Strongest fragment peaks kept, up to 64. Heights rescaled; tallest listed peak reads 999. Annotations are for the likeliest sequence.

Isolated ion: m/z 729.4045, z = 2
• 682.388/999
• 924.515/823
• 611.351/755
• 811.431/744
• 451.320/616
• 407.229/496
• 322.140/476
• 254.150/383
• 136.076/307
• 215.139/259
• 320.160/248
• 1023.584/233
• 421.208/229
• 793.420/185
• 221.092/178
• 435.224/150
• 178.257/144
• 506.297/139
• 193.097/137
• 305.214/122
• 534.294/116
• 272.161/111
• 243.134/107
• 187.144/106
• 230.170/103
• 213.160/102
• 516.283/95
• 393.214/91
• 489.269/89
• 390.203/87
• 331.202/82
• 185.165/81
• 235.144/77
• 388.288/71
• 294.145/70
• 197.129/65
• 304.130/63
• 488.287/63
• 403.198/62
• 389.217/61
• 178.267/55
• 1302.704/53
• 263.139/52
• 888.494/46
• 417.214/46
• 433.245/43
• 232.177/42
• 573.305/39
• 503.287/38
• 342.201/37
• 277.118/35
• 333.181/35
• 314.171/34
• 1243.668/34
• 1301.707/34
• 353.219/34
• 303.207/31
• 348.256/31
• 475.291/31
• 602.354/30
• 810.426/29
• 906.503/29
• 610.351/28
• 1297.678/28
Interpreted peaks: 451.320 is y1, 611.351 is y2, 682.388 is y3, 811.431 is y4, 924.515 is y5, 1023.584 is y6, 1243.668 is y8, 215.139 is b2, 272.161 is b3, 435.224 is b4, 534.294 is b5, 793.420 is y4-H2O, 906.503 is y5-H2O, 503.287 is y6-H2O++, 197.129 is b2-H2O, 254.150 is b3-H2O, 417.214 is b4-H2O, 516.283 is b5-H2O, 187.144 is a2, 407.229 is a4, 506.297 is a5, 185.165 is int VL-CO, 193.097 is int GY-CO, 213.160 is int VL, 221.092 is int GY, 235.144 is int YV-CO, 243.134 is int LE, 263.139 is int YV, 304.130 is int TGY-H2O, 314.171 is int LEA, 320.160 is int GYV, 322.140 is int TGY, 342.201 is int VLE, 421.208 is int TGYV, 433.245 is int GYVL, 136.076 is immonium Y, 305.214 is whole tag
Rank 1: LTGYVLEAC[Carbamidomethyl]K[TMTpro], 99%
Chemical formula: C59[13C]7H109N13[15N]2O19S; Bonds covered: 8 of 9; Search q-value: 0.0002; Protein's organism: Mus musculus; Observed mass: 1456.794 Da

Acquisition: Source organism: Mus musculus. Conditions of this sample: material: heart. enzyme=trypsin. Fragmentation by HCD; spectra measured on Orbitrap Fusion Lumos.